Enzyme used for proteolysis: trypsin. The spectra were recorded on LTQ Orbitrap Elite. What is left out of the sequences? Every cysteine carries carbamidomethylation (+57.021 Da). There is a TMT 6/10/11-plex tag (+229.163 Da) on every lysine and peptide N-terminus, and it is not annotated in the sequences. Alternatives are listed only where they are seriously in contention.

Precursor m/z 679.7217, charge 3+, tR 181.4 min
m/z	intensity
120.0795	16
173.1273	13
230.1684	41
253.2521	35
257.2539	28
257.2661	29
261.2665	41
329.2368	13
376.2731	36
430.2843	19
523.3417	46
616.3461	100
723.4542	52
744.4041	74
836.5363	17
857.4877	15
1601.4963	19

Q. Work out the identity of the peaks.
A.
120.08: F immonium
230.17: intact tag
329.24: b1
376.27: y1
430.28: b2
523.34: y2
616.35: b4
723.45: y4
744.40: b5
836.54: y5
857.49: b6

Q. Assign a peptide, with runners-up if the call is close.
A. VTADQLENTLSLFK
Probability: 99%

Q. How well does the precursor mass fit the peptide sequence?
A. Error -6.2 ppm vs. calculated m/z 679.7259.

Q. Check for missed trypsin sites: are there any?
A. No site was missed.